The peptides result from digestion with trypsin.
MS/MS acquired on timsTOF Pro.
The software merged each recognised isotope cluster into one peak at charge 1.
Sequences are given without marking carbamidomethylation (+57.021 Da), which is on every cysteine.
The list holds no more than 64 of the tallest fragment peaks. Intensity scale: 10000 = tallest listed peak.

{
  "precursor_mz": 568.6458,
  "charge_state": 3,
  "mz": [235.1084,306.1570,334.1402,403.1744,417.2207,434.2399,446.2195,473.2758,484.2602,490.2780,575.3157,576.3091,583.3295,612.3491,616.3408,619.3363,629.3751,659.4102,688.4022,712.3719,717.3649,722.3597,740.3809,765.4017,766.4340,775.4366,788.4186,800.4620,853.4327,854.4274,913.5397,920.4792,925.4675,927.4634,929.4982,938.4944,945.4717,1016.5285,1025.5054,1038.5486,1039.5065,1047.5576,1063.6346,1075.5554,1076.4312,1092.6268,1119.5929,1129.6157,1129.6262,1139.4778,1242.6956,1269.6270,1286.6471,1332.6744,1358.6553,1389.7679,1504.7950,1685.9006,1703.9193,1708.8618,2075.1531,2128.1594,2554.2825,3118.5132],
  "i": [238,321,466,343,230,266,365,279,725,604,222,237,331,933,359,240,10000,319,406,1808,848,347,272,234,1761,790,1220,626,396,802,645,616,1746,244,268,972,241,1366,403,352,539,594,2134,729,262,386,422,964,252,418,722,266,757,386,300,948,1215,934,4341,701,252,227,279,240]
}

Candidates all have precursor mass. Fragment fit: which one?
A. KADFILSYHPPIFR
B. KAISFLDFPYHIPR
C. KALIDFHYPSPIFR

Answer: A
Ion types: b and y; matched: 15 for A, 5 for B and 5 for C.

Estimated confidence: very strong, 99%
Annotated peaks:
mz,ion
629.38,y5
766.43,y6
929.50,y7
1016.53,y8
1129.62,y9
1242.70,y10
1389.77,y11
1504.80,y12
788.42,y13++
575.32,b5
688.40,b6
775.44,b7
938.49,b8
1075.56,b9
765.40,b13++
612.35,y5-NH3
920.48,b8-H2O
1047.56,a9
1703.92,prec
334.14,internal ADF